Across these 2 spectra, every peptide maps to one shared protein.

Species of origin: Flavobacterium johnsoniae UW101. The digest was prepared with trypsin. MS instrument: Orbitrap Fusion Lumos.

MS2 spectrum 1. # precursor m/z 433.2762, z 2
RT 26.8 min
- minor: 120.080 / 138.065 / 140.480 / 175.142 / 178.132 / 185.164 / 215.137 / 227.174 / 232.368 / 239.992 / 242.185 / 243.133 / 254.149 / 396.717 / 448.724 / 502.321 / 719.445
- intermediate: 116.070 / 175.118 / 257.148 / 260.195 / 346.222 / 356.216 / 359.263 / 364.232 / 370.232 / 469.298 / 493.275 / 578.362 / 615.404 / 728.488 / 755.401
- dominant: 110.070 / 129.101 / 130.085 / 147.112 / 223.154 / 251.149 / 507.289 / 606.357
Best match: HLIE[+14.0157]VLK - 90%
Identified fragments: {"imm(H)": 110.070, "b2": 251.149, "b4": 507.289, "a2": 223.154, "y1": 147.112, "y1-H2O": 129.101, "y1-NH3": 130.085, "b5": 606.357, "b3": 364.232, "b3-H2O": 346.222, "y2": 260.195, "y5": 615.404, "int(IE[+14.0157]V)": 356.216, "int(LIE[+14.0157])": 370.232, "int(IE[+14.0157])": 257.148, "a5": 578.362, "y6": 728.488, "int(LIE[+14.0157]V)": 469.298, "y3": 359.263, "y2-H2O": 242.185, "b6": 719.445, "int(E[+14.0157]V)": 243.133, "int(E[+14.0157]V-CO)": 215.137, "int(LI)": 227.174, "b4(2+)": 254.149, "y4": 502.321}

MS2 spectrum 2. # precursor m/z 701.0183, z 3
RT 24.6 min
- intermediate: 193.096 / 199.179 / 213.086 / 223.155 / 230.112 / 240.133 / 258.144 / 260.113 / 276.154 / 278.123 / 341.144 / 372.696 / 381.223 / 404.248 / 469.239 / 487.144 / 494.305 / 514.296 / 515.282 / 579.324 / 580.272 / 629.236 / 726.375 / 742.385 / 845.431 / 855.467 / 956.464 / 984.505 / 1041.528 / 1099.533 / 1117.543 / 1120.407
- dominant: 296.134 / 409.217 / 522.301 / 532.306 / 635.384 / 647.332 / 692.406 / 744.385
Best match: ASHILIGYEGSQTPN[+0.9840]QKEK - 98%
Identified fragments: {"y6": 744.385, "b3": 296.134, "b4": 409.217, "b5": 522.301, "y4": 532.306, "b6": 635.384, "y5": 647.332, "b7": 692.406, "b8": 855.467, "b3-H2O": 278.123, "y6-H2O": 726.375, "y7": 845.431, "y3": 404.248, "y6(2+)": 372.696, "a4": 381.223, "y4-H2O": 514.296, "int(PN[+0.9840]Q)": 341.144, "int(PN[+0.9840]QK)": 469.239, "y10": 1117.543, "y8-NH3": 956.464, "y2-H2O": 258.144, "y4-NH3": 515.282, "int(PN[+0.9840])": 213.086, "y10-H2O": 1099.533, "b9": 984.505, "y2": 276.154, "b10": 1041.528, "a5": 494.305, "int(QT)": 230.112}

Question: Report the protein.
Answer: Periplasmic chaperone PpiD (Fjoh_1415, A5FK18).

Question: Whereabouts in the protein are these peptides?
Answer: HLIEVLK (104-110), ASHILIGYEGSQTPNQKEK (346-364).

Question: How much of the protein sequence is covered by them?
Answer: 4% of the sequence (26 out of 699 residues).